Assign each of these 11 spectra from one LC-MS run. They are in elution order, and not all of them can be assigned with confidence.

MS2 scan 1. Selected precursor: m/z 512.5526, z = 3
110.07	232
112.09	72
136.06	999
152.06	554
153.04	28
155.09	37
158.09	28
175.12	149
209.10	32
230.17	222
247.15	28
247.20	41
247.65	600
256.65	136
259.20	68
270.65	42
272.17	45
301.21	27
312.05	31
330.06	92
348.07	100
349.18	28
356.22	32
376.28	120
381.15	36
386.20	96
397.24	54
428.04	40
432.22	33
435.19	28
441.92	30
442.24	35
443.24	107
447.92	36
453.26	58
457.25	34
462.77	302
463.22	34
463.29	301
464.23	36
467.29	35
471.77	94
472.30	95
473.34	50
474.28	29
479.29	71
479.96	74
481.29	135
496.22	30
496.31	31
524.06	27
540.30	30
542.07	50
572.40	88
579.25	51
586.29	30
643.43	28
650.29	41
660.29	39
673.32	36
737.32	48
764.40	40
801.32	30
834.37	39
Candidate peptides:
  [TMT6plex]-GSS[Phospho]PPSAM[Oxidation]M[Oxidation]SSR, moderate, 65%
  [TMT6plex]-GS[Phospho]SPPSAM[Oxidation]M[Oxidation]SSR, very weak, 20%
The fragments leave the site open.
Assigned peaks (top candidate):
m/z 112.09: imm. R-NH3
m/z 158.09: y1-NH3
m/z 175.12: y1
m/z 230.17: whole tag
m/z 259.20: a1
m/z 349.18: y3
m/z 432.22: y4-CH4SO
m/z 443.24: b3-H3PO4
m/z 496.22: y4
m/z 540.30: b4-H3PO4
m/z 579.25: y5-CH4SO
m/z 650.29: y6-CH4SO
m/z 801.32: y7
m/z 834.37: y8-CH4SO

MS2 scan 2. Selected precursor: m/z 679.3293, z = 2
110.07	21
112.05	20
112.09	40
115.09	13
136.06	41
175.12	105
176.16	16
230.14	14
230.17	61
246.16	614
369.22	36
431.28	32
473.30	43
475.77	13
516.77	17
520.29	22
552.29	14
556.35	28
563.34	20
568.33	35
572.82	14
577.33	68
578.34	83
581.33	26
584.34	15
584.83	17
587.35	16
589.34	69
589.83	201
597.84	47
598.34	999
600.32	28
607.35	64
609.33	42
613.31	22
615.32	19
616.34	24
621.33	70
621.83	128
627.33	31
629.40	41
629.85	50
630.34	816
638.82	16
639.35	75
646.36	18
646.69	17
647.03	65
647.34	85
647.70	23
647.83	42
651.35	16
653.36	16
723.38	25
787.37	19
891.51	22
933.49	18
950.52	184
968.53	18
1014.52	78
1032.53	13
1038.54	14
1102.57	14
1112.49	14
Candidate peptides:
  [TMT6plex]-SRPLS[Phospho]M[Oxidation]DAR, strong, 90%
Mods: a TMT 6/10/11-plex tag on the N-terminus, phosphorylation on S5 and oxidation on M6
Stretches of unproven order: S1-R2, P3-D7
Assigned peaks:
m/z 112.09: imm. R-NH3
m/z 175.12: y1
m/z 230.17: whole tag
m/z 246.16: y2
m/z 473.30: b2
m/z 630.34: parent-H3PO4++
m/z 787.37: y7-H3PO4
m/z 1014.52: b7-H3PO4
m/z 1112.49: b7

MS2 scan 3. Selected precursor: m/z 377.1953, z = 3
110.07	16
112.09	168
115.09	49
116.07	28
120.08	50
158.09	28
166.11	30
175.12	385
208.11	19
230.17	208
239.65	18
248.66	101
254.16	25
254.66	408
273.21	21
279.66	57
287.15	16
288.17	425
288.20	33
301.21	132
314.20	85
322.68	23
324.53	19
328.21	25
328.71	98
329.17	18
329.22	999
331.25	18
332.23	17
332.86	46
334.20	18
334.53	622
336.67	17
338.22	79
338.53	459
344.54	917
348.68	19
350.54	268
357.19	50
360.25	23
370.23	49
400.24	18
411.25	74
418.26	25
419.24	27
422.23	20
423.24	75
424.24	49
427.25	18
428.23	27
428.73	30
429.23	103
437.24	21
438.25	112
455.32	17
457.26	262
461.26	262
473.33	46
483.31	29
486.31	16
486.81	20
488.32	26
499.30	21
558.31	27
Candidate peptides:
  [TMT6plex]-ASS[Phospho]PFRR, moderate, 70%
  [TMT6plex]-AS[Phospho]SPFRR, very weak, 30%
The fragments leave the site open.
Assigned peaks (top candidate):
m/z 112.09: imm. R-NH3
m/z 120.08: imm. F
m/z 158.09: y1-NH3
m/z 166.11: y2++
m/z 175.12: y1
m/z 230.17: whole tag
m/z 239.65: y3++
m/z 273.21: a1
m/z 279.66: y4-NH3++
m/z 288.17: y4++
m/z 301.21: b1
m/z 314.20: y2-NH3
m/z 322.68: y5-H3PO4++
m/z 344.54: parent-H3PO4+++
m/z 370.23: b2-H2O
m/z 457.26: b3-H3PO4
m/z 461.26: y3-NH3
m/z 558.31: y4-NH3

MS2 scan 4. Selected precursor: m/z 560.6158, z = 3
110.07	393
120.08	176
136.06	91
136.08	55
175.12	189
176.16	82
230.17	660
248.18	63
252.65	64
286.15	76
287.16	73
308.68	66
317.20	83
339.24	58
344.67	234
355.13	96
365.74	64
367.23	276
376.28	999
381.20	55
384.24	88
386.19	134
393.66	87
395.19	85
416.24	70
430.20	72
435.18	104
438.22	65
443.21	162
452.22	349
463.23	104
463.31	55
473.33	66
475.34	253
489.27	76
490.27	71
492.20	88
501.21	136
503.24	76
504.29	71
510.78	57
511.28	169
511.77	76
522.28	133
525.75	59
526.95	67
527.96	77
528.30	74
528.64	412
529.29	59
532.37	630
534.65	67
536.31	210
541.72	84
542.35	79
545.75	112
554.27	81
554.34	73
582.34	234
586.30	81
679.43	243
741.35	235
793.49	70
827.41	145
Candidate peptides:
  [TMT6plex]-HHS[Phospho]DTNFGVK[TMT6plex], very strong, 99%
Mods: a TMT 6/10/11-plex tag on the N-terminus, phosphorylation on S3 and a TMT 6/10/11-plex tag on K10
Stretches of unproven order: S3-D4, T5-N6
Assigned peaks:
m/z 110.07: imm. H
m/z 120.08: imm. F
m/z 230.17: whole tag
m/z 252.65: b2++
m/z 287.16: b3-H3PO4++
m/z 339.24: a1
m/z 344.67: b4-H3PO4++
m/z 367.23: b1
m/z 376.28: y1
m/z 393.66: b4++
m/z 395.19: b5-H3PO4++
m/z 435.18: b5-H2O++
m/z 452.22: b6-H3PO4++
m/z 475.34: y2
m/z 492.20: b6-H2O++
m/z 501.21: b6++
m/z 504.29: b2
m/z 525.75: b7-H3PO4++
m/z 527.96: parent-H3PO4+++
m/z 532.37: y3
m/z 554.27: b8-H3PO4++
m/z 679.43: y4

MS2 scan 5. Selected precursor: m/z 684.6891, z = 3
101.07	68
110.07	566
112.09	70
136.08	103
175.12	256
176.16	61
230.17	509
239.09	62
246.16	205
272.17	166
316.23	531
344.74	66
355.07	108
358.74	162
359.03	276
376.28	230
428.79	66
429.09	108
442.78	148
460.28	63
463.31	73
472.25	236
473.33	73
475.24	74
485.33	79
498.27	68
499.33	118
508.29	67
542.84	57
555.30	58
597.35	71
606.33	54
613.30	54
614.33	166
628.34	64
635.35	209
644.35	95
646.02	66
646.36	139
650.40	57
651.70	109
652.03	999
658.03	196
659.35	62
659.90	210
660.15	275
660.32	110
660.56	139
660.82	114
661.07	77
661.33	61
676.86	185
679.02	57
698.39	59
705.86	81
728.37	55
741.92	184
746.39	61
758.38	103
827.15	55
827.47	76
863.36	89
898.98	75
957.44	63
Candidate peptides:
  [TMT6plex]-K[TMT6plex]EPAISSQNS[Phospho]PEAR, strong, 90%
  [TMT6plex]-K[TMT6plex]EPAISS[Phospho]QNSPEAR, very weak, 5%
The fragments leave the site open.
Mods: a TMT 6/10/11-plex tag on the N-terminus, a TMT 6/10/11-plex tag on K1 and phosphorylation on S10
Stretches of unproven order: K1-E2, P3-A4, S7-S10, P11-E12
Assigned peaks (top candidate):
m/z 101.07: imm. Q
m/z 112.09: imm. R-NH3
m/z 175.12: y1
m/z 230.17: whole tag
m/z 246.16: y2
m/z 358.74: b2++
m/z 442.78: b4++
m/z 472.25: y4
m/z 499.33: b5++
m/z 542.84: b6++
m/z 652.03: parent-H3PO4+++
m/z 679.02: parent-NH3+++
m/z 741.92: b10-H3PO4++
m/z 957.44: y9-H3PO4

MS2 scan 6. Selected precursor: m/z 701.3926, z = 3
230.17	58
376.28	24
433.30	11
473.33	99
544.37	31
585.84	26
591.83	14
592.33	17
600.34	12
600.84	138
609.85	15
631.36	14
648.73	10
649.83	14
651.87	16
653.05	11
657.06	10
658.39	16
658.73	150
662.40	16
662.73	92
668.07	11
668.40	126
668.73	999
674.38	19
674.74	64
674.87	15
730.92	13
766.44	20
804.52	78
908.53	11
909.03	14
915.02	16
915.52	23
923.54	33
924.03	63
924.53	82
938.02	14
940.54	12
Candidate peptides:
  [TMT6plex]-K[TMT6plex]SS[Phospho]REGDFLAPK[TMT6plex], weak, 55%
  [TMT6plex]-K[TMT6plex]S[Phospho]SREGDFLAPK[TMT6plex], weak, 45%
The fragments leave the site open.
Assigned peaks (top candidate):
m/z 230.17: whole tag
m/z 376.28: y1
m/z 473.33: y2
m/z 544.37: y3
m/z 600.84: b7-H3PO4++
m/z 631.36: y9++
m/z 649.83: b7++
m/z 668.73: parent-H3PO4+++
m/z 674.38: b8-H3PO4++
m/z 730.92: b9-H3PO4++
m/z 766.44: b10-H3PO4++
m/z 804.52: y5

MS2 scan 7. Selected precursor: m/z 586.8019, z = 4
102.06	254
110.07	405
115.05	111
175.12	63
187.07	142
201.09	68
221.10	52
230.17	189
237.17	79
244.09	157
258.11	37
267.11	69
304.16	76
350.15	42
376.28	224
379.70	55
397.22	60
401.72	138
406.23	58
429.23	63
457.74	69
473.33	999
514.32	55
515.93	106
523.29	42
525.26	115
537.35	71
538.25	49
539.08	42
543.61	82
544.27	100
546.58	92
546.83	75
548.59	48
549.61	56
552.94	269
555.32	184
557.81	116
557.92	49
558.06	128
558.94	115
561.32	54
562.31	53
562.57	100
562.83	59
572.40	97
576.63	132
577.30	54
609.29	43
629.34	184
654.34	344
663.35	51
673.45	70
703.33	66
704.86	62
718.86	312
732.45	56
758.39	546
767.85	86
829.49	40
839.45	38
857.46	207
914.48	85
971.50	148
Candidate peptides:
  [TMT6plex]-EMEK[TMT6plex]S[Phospho]FDEHTVPK[TMT6plex], very strong, 99%
Mods: a TMT 6/10/11-plex tag on the N-terminus, a TMT 6/10/11-plex tag on K4, phosphorylation on S5 and a TMT 6/10/11-plex tag on K13
Stretches of unproven order: E1-D7
Assigned peaks:
m/z 110.07: imm. H
m/z 230.17: whole tag
m/z 237.17: y2++
m/z 376.28: y1
m/z 473.33: y2
m/z 523.29: b5-H3PO4++
m/z 557.92: b9+++
m/z 562.31: parent-H3PO4++++
m/z 572.40: y3
m/z 654.34: b7-H3PO4++
m/z 673.45: y4
m/z 703.33: b7++
m/z 718.86: b8-H3PO4++
m/z 767.85: b8++

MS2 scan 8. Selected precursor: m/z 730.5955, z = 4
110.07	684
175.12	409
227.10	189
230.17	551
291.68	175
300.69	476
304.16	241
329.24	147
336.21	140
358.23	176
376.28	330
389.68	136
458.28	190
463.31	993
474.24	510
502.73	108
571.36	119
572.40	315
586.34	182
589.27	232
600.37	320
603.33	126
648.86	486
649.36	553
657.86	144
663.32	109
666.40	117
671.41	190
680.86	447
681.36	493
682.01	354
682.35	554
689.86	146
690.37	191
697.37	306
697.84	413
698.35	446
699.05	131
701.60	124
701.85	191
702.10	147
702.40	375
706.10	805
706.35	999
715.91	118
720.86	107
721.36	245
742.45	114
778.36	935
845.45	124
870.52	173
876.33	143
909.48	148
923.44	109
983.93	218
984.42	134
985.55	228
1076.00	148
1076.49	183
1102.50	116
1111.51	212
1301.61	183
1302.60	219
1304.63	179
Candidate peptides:
  [TMT6plex]-GSYGS[Phospho]DPEEEEYRQQLAAHSK[TMT6plex], weak, 55%
  [TMT6plex]-GS[Phospho]YGSDPEEEEYRQQLAAHSK[TMT6plex], weak, 45%
The fragments leave the site open.
Assigned peaks (top candidate):
m/z 110.07: imm. H
m/z 230.17: whole tag
m/z 291.68: y3-H2O++
m/z 300.69: y3++
m/z 336.21: y4++
m/z 376.28: y1
m/z 463.31: y2
m/z 600.37: y3
m/z 663.32: b5-H3PO4
m/z 671.41: y4
m/z 682.01: y15+++
m/z 682.35: y15+++ isotope
m/z 706.10: parent-H3PO4++++
m/z 706.35: parent-H3PO4++++ isotope
m/z 715.91: y10++
m/z 742.45: y5
m/z 778.36: b6-H3PO4
m/z 876.33: b6
m/z 909.48: y13++
m/z 983.93: b15-H3PO4++
m/z 1076.00: b17-H3PO4++
m/z 1111.51: b18-H3PO4++

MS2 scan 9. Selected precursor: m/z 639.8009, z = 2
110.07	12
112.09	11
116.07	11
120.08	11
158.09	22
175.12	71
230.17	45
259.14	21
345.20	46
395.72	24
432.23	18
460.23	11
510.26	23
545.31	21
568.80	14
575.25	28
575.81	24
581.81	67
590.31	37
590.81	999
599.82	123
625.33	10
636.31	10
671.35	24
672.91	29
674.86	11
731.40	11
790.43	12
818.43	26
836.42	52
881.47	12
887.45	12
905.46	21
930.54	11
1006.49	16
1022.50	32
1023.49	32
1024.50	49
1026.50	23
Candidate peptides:
  [TMT6plex]-DSLGS[Phospho]FSTR, very strong, 99%
Mods: a TMT 6/10/11-plex tag on the N-terminus and phosphorylation on S5
Stretches of unproven order: G4-S5, F6-T8
Assigned peaks:
m/z 112.09: imm. R-NH3
m/z 120.08: imm. F
m/z 158.09: y1-NH3
m/z 175.12: y1
m/z 230.17: whole tag
m/z 259.14: y2-NH3
m/z 345.20: b1
m/z 432.23: b2
m/z 510.26: y4
m/z 545.31: b3
m/z 590.81: parent-H3PO4++
m/z 636.31: y6-H3PO4
m/z 671.35: b5-H3PO4
m/z 818.43: b6-H3PO4
m/z 836.42: y8-H3PO4
m/z 905.46: b7-H3PO4
m/z 1006.49: b8-H3PO4

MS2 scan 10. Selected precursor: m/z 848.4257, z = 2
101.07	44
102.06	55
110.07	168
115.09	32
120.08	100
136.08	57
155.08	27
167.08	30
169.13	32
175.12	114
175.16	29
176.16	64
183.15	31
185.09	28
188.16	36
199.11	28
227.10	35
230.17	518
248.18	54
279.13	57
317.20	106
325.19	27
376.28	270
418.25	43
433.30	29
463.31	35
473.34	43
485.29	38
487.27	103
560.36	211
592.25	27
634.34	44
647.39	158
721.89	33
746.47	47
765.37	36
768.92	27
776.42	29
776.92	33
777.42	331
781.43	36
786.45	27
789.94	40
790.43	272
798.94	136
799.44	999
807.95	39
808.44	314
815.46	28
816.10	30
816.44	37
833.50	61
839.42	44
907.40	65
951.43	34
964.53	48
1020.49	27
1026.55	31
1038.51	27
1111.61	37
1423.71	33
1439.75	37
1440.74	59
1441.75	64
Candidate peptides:
  [TMT6plex]-STS[Phospho]FMSVSPSK[TMT6plex], very strong, 98%
Mods: a TMT 6/10/11-plex tag on the N-terminus, phosphorylation on S3 and a TMT 6/10/11-plex tag on K11
Stretches of unproven order: none
Assigned peaks:
m/z 120.08: imm. F
m/z 167.08: SP-H2O internal
m/z 185.09: SP internal
m/z 230.17: whole tag
m/z 317.20: b1
m/z 376.28: y1
m/z 418.25: b2
m/z 463.31: y2
m/z 487.27: b3-H3PO4
m/z 560.36: y3
m/z 634.34: b4-H3PO4
m/z 647.39: y4
m/z 746.47: y5
m/z 765.37: b5-H3PO4
m/z 799.44: parent-H3PO4++
m/z 833.50: y6
m/z 839.42: parent-H2O++
m/z 964.53: y7
m/z 1038.51: b8-H3PO4
m/z 1111.61: y8

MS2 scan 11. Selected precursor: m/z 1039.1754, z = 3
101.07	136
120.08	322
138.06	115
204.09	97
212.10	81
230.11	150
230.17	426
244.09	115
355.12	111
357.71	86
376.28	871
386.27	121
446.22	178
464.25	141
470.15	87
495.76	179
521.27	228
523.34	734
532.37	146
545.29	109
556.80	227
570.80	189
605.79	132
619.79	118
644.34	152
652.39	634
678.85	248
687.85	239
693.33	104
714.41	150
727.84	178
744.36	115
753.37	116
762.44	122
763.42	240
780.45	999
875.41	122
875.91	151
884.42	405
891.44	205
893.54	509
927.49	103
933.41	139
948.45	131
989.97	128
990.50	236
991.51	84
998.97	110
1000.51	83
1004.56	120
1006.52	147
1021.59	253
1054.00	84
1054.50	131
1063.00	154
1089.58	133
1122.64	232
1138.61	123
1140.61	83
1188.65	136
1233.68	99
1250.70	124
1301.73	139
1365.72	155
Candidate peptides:
  [TMT6plex]-RAGAEGSS[Phospho]NVFSMFDQTQIQEFK[TMT6plex], moderate, 70%
  [TMT6plex]-RAGAEGS[Phospho]SNVFSMFDQTQIQEFK[TMT6plex], very weak, 25%
The fragments leave the site open.
Assigned peaks (top candidate):
m/z 101.07: imm. Q
m/z 120.08: imm. F
m/z 212.10: QT-H2O internal
m/z 230.11: QT internal
m/z 230.17: whole tag
m/z 244.09: DQ internal
m/z 357.71: b5++
m/z 376.28: y1
m/z 386.27: b1
m/z 464.25: b8-H3PO4++
m/z 521.27: b9-H3PO4++
m/z 523.34: y2
m/z 570.80: b10-H3PO4++
m/z 619.79: b10++
m/z 644.34: b11-H3PO4++
m/z 652.39: y3
m/z 687.85: b12-H3PO4++
m/z 693.33: b11++
m/z 714.41: b5
m/z 727.84: b12-H2O++
m/z 753.37: b13-H3PO4++
m/z 762.44: y4-H2O
m/z 763.42: y4-NH3
m/z 780.45: y4
m/z 884.42: b15-H3PO4++
m/z 927.49: b8-H3PO4
m/z 933.41: b15++
m/z 948.45: b16-H3PO4++
m/z 998.97: b17-H3PO4++
m/z 1004.56: y6-NH3
m/z 1006.52: parent-H3PO4+++
m/z 1021.59: y6
m/z 1063.00: b18-H3PO4++
m/z 1122.64: y7
m/z 1140.61: b10-H3PO4
m/z 1233.68: y8-NH3
m/z 1250.70: y8
m/z 1365.72: y9

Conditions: Source species: Mus musculus. Liver lysed in 8 M urea, reduced, alkylated and trypsin-digested. Peptides TMT-labelled and pooled, fractionated by high-pH reverse-phase HPLC into 12 fractions, IMAC phosphopeptide enrichment, then LC-MS/MS on a Q Exactive Plus. Conditions of this sample: material: liver; extract: phosphopeptides (IMAC enrichment). The digesting enzyme was trypsin. The instrument was Q Exactive Plus, and the fragmentation method was HCD.